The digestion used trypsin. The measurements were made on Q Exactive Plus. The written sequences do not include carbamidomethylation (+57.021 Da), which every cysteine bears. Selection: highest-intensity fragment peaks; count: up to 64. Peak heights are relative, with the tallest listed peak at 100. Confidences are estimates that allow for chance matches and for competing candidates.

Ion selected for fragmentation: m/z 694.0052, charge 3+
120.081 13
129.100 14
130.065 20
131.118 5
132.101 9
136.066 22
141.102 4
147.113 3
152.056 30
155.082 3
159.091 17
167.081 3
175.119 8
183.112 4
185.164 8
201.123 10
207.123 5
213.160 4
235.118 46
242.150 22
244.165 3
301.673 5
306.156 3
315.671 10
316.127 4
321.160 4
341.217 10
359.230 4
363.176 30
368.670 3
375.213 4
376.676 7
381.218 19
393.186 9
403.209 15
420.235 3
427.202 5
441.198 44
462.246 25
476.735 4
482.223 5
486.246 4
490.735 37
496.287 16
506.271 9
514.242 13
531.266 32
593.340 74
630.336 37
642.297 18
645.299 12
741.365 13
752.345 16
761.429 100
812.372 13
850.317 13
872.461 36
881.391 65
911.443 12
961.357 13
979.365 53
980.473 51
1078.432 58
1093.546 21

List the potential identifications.
- S(+79.97)PNREWEVLQPAPHQVI - 0.99

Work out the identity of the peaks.
132.101	y1
159.091	W immonium
167.081	b2-98
207.123	internal PH-28
213.160	y2-18
235.118	internal PH
242.150	internal LQ
306.156	internal APH
316.127	internal EW
341.217	y3-18
359.230	y3
363.176	internal PHQ
376.676	b6-98(2+)
381.218	y7(2+)
403.209	internal PAPH
441.198	b7-98(2+)
462.246	internal PHQV
490.735	b8-98(2+)
496.287	y4
531.266	internal PAPHQ
593.340	y5
630.336	internal PAPHQV
752.345	b6-98
761.429	y7
812.372	internal PNREWE
850.317	b6
872.461	y8-17
881.391	b7-98
961.357	b7-18
979.365	b7
1078.432	b8
1093.546	b9-98

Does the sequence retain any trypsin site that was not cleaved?
Yes; the enzyme missed 1, after R4.